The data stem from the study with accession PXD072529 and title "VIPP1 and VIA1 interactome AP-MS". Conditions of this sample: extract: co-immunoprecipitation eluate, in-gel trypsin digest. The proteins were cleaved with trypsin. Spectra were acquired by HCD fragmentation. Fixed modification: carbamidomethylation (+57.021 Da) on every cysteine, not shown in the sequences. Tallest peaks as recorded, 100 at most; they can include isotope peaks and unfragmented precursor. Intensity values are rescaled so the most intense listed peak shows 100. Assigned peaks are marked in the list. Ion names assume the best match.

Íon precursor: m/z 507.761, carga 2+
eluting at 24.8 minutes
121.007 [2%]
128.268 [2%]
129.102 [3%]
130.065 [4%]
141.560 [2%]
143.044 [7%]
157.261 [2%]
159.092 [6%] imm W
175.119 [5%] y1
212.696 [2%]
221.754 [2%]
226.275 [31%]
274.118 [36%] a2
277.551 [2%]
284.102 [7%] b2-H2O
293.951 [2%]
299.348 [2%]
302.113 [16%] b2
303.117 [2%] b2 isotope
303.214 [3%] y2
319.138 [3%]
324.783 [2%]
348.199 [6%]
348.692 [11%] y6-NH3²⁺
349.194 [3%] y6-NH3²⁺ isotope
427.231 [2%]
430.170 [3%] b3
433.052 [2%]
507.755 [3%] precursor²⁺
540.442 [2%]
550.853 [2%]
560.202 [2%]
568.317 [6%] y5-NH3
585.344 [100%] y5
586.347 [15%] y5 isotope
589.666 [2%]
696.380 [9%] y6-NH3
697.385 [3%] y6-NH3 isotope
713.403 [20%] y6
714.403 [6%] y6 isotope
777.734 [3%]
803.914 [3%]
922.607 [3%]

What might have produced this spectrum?
DWQPANKR (good, 95%)

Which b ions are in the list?
b2 and b3.

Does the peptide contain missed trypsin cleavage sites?
After K7; 1 in total.

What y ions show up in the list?
y1, y2, y5 and y6.